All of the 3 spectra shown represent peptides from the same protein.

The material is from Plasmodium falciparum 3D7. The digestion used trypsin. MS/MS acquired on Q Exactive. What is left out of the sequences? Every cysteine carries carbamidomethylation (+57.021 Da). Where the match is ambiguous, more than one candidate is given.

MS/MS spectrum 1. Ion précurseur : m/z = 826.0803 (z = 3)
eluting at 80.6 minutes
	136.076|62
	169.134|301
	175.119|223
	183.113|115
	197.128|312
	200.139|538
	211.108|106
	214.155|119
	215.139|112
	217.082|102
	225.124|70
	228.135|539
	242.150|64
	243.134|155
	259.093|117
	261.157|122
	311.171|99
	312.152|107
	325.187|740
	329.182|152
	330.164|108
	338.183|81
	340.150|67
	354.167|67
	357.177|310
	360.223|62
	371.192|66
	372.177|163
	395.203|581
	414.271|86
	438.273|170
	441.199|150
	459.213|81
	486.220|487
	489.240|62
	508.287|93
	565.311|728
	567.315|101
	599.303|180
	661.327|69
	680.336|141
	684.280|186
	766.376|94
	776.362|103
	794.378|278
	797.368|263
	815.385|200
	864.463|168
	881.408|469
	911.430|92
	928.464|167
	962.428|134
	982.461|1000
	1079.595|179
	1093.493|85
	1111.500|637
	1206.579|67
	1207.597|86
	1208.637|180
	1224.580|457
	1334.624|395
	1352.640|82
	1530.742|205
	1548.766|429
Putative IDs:
1. NLEEISEIPVQLETSNDGIGYR (0.99)
Ion assignments: y1+ (175.119), y2+ (338.183), y3+ (395.203), y4+ (508.287), y5+ (565.311), y6+ (680.336), y7+ (794.378), y8+ (881.408), y9+ (982.461), y10+ (1111.500), y11+ (1224.580), y12+ (1352.640), y14+ (1548.766), b2+ (228.135), b3+ (357.177), b4+ (486.220), b5+ (599.303), b7+ (815.385), b8+ (928.464), y7-H2O+ (776.362), y10-H2O+ (1093.493), y11-H2O+ (1206.579), y12-H2O+ (1334.624), y14-H2O+ (1530.742), y14-NH3++ (766.376), b2-NH3+ (211.108), b3-NH3+ (340.150), b7-H2O+ (797.368), b8-NH3+ (911.430), a2+ (200.139), a3+ (329.182), int PV-CO (169.134), int PV (197.128), int QL-CO (214.155), int LE-CO (215.139), int SE (217.082), int LE-H2O (225.124), int QL (242.150), int LE (243.134), int EE (259.093), int PVQ (325.187), int EIS (330.164), int LEE-H2O (354.167), int QLE (371.192), int LEE (372.177), int IPVQ (438.273), int PVQLE (567.315), imm(Y) (136.076)

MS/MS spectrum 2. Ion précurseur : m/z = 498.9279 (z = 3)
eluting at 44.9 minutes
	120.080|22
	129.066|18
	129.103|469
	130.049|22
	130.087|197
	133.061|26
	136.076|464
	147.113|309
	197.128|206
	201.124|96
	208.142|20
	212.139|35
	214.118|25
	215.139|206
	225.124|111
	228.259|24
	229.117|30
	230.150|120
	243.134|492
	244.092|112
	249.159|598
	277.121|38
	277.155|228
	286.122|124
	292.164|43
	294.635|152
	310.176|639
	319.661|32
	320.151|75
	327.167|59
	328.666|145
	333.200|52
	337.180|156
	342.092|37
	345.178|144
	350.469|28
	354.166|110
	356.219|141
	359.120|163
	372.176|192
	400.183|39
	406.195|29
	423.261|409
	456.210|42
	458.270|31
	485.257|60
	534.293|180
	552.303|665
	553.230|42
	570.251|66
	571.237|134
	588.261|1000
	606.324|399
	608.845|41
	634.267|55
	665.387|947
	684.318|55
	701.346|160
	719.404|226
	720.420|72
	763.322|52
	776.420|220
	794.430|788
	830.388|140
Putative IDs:
1. TKDQDLEIELYK (0.99)
Ion assignments: y1+ (147.113), y2+ (310.176), y3+ (423.261), y4+ (552.303), y5+ (665.387), y5++ (333.200), y6+ (794.430), b2+ (230.150), b3+ (345.178), b5+ (588.261), b5++ (294.635), b6+ (701.346), b7+ (830.388), y1-H2O+ (129.103), y1-NH3+ (130.087), y2-H2O+ (292.164), y4-H2O+ (534.293), y6-H2O+ (776.420), b2-H2O+ (212.139), b3-H2O+ (327.167), b4-NH3+ (456.210), b5-H2O+ (570.251), b5-NH3+ (571.237), b5-NH3++ (286.122), b6-NH3+ (684.318), int DL-CO (201.124), int LE-CO (215.139), int LE-H2O (225.124), int DL (229.117), int LE (243.134), int DQ (244.092), int LY-CO (249.159), int LY (277.155), int EIE-H2O (354.166), int LEI (356.219), int DQD (359.120), int EIE (372.176), int ELY (406.195), int LEIE (485.257), imm(Y) (136.076)

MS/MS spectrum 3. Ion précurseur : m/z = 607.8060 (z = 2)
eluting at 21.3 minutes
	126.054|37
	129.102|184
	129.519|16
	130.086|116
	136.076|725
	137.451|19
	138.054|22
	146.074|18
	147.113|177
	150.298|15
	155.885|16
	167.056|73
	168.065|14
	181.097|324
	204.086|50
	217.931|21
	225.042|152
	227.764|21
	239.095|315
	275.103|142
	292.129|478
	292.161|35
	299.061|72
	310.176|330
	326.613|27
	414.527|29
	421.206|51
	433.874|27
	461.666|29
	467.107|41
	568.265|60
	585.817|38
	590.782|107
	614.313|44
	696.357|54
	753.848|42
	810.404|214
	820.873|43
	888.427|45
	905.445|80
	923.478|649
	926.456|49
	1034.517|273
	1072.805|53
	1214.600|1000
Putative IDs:
1. YQLNKEEYK (0.99)
Ion assignments: y1+ (147.113), y2+ (310.176), y4+ (568.265), y5+ (696.357), y6+ (810.404), y7+ (923.478), b2+ (292.129), b7+ (905.445), y1-H2O+ (129.102), y1-NH3+ (130.086), y3-H2O+ (421.206), y8-NH3+ (1034.517), b2-NH3+ (275.103), b7-NH3+ (888.427), precursor+ (1214.600), imm(Y) (136.076)

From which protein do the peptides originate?
High molecular weight rhoptry protein 3 (RhopH3, Q8I395).

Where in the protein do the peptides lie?
YQLNKEEYK (178-186), NLEEISEIPVQLETSNDGIGYR (697-718), TKDQDLEIELYK (771-782).

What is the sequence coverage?
Out of 897 residues, 43; that is 5%.